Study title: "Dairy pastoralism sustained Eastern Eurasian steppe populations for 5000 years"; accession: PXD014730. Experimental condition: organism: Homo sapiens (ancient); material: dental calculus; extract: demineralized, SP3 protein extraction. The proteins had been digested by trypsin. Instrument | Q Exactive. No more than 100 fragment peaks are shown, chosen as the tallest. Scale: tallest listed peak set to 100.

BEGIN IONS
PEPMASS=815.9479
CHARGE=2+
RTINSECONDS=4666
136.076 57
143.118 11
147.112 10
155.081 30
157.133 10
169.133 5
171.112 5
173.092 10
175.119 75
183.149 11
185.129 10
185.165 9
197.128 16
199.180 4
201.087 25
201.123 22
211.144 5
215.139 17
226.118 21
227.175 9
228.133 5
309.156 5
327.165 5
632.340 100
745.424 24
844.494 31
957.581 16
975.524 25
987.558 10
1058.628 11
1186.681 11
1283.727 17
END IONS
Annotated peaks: Y immonium at 136.076 | y1+ at 147.112 | PG internal at 155.081 | a2+ at 173.092 | IP-CO internal at 183.149 | TL-H2O internal at 197.128 | b2+ at 201.087 | IP internal at 211.144 | TL internal at 215.139 | PGA internal at 226.118 | PGAT internal at 327.165 | y6+ at 632.340 | y7+ at 745.424 | y8+ at 844.494 | y9+ at 957.581 | y10+ at 1058.628 | y12+ at 1186.681 | y13+ at 1283.727
Interpretation: EAFPGATLVIPAGPYK, 99%
Modified residues: none | Formula: C78H119N17O21 | Calculated mass: 1629.8766 Da | Mass error: +2.8 ppm | Precursor neutral mass: 1629.881 Da